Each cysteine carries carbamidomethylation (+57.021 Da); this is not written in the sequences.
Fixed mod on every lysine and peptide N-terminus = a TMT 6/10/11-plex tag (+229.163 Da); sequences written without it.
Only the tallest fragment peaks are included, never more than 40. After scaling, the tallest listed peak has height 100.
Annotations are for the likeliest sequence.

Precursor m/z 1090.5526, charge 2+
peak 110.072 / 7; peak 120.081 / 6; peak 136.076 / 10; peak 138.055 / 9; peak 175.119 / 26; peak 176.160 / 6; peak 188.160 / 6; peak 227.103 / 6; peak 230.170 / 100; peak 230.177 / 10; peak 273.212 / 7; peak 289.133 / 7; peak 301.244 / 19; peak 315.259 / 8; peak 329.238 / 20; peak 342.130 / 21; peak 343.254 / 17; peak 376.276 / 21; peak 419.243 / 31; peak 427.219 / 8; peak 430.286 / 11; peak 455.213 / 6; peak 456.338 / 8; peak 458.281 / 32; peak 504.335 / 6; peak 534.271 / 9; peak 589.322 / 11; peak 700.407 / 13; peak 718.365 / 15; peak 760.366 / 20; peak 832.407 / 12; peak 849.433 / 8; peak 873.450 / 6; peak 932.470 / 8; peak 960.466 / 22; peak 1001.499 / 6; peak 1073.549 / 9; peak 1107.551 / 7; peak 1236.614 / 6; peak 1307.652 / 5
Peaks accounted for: {"175.119": "y1 +R", "419.243": "y3 +IM", "534.271": "y4 +D", "760.366": "y6 +PE", "873.450": "y7 +I", "1107.551": "y9 +YA", "329.238": "b1 +V", "458.281": "b2 +E", "589.322": "b3 +M", "718.365": "b4 +E", "832.407": "b5 +N", "960.466": "b6 +Q", "1073.549": "b7 +I", "1236.614": "b8 +Y", "1307.652": "b9 +A", "289.133": "y2-NH3", "301.244": "a1", "430.286": "a2", "932.470": "a6", "227.103": "int. PE", "342.130": "int. PED", "455.213": "int. IPED", "136.076": "imm(Y)", "230.170": "tag ion"}
Top candidate: VEMENQIYAIPEDIMR, 0.99
Modified residues: only the fixed ones
Chemical formula: C92[13C]4H155N22[15N]O30S2
Calculated mass: 2179.0856 Da
Share of listed intensity explained: 74%
Backbone bonds with an ion: 13 of 15
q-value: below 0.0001
Protein match: Hexokinase-2 (HK2, P52789)
Residues: 105-120
Species: Homo sapiens
Residues the ladder does not order: P11-E12, I14-M15

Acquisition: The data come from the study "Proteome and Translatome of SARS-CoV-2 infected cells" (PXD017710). The sample was taken from Homo sapiens. The sample: run type: fraction series; material: cells; fraction: 3. The proteins were cleaved with trypsin. Data were collected with HCD fragmentation on Q Exactive HF.